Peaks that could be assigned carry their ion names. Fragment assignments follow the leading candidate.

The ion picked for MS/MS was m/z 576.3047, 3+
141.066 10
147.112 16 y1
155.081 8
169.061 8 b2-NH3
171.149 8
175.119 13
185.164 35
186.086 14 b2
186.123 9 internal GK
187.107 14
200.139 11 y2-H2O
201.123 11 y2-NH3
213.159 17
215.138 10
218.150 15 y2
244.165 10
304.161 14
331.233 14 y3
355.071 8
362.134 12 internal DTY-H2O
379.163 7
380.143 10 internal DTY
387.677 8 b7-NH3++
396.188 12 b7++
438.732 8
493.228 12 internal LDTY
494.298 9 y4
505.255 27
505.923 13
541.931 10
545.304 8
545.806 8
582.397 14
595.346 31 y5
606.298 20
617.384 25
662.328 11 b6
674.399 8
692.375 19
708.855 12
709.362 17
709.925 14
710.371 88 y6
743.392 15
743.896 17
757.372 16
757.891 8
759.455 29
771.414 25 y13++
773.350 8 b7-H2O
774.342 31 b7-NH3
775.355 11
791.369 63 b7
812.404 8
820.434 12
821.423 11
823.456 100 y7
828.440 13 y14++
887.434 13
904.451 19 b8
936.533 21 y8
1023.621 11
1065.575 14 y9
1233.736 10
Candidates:
1. ANGKYQEILDTYIAK: 0.99
Mods: none
Chemical formula: C78H123N19O25
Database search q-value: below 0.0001
From protein: ABC transporter, substrate-binding protein, family 3 (CLOSTASPAR_02697, C0D0B4)
Location: 225-239
Species: [Clostridium] asparagiforme

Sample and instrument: Sample details: material: cell lysate; treatment: vehicle (DMSO); time: 4 h. The digesting enzyme was trypsin. MS/MS acquired on Orbitrap Fusion.